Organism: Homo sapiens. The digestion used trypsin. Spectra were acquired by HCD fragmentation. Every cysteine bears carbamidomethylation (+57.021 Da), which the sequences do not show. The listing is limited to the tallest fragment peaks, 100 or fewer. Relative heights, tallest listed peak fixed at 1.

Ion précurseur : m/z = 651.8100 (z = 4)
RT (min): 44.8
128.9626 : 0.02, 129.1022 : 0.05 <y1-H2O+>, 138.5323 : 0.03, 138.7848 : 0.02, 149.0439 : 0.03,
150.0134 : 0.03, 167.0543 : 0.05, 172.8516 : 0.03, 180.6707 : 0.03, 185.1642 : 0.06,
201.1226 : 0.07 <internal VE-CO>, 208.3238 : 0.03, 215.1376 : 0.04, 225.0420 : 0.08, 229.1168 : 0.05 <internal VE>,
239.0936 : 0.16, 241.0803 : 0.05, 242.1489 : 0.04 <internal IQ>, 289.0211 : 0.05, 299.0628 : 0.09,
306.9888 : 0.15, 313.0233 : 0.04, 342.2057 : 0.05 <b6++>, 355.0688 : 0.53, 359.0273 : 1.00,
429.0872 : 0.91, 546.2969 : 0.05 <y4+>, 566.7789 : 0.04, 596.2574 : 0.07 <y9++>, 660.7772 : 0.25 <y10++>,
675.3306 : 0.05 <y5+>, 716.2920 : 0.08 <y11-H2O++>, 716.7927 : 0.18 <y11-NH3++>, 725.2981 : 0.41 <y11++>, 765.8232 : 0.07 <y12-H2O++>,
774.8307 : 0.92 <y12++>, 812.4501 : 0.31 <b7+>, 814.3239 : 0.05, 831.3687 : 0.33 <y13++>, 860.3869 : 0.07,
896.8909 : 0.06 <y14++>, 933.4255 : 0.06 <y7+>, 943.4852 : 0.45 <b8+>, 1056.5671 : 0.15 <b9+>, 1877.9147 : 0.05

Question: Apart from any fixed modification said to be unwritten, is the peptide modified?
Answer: No, nothing to report.

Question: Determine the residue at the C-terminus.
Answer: Lysine (K).

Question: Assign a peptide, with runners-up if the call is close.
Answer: KVIQVDEMIVEEEEEEENERK
Estimated confidence: 99%

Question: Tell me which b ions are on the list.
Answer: b6, b7, b8 and b9.

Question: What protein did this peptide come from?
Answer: Borealin (CDCA8, Q53HL2), residues 115 to 135.

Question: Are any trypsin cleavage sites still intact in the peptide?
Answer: It contains 2, located after K1 and R20.

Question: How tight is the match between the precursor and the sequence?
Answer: m/z calculated: 651.8141. Resulting error: -6.3 ppm.